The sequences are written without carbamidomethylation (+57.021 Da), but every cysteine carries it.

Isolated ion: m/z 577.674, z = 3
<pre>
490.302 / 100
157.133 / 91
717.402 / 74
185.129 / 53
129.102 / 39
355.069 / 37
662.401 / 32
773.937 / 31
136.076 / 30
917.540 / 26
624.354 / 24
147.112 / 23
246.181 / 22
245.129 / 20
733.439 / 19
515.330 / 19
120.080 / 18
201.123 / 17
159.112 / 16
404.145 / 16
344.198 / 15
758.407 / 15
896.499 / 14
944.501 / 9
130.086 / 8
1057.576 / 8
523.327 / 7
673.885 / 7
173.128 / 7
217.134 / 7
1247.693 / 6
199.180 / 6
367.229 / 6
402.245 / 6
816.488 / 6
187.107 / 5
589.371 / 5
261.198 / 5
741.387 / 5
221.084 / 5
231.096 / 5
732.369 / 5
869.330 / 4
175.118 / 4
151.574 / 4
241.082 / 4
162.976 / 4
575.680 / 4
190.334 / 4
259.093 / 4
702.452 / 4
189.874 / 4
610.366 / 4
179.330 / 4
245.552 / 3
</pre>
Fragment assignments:
147.112 y1 +K
246.181 y2 +V
490.302 y4 +PF
589.371 y5 +V
702.452 y6 +L
816.488 y7 +N
917.540 y8 +T
523.327 y9²⁺ +K
1247.693 y11 +SD
624.354 y11²⁺
673.885 y12²⁺ +V
717.402 y13²⁺ +S
773.937 y14²⁺ +I
185.129 b2 +AL
129.102 y1-H2O
130.086 y1-NH3
367.229 b4-H2O
157.133 a2
159.112 int(SV-CO)
173.128 int(IS-CO)
187.107 int(SV)
201.123 int(IS)
217.134 int(PF-CO)
245.129 int(PF)
344.198 int(VPF)
120.080 Imm-F
Best candidate: ALISVSDKTNLVPFVK
Chance of being right: 99%
Modifications: none; Explained intensity: 69%; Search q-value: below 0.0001; From protein: Bifunctional purine biosynthesis protein PurH (purH, P12048); Protein positions: 6-21; Organism: Bacillus subtilis; Precursor neutral mass: 1730.000 Da

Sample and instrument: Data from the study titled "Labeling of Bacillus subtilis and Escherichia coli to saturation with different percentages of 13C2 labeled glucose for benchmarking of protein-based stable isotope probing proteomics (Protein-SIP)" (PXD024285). The study covers Escherichia coli and Bacillus subtilis subsp. subtilis 6051-HGW. Experimental condition: strain: ATCC 6051; material: cells; medium: Bacillus minimal medium with glucose; treatment: glucose-2-13C labeling; dose: 0% 13C2 glucose (natural abundance). The digest was prepared with trypsin. Acquired on Q Exactive Plus with HCD.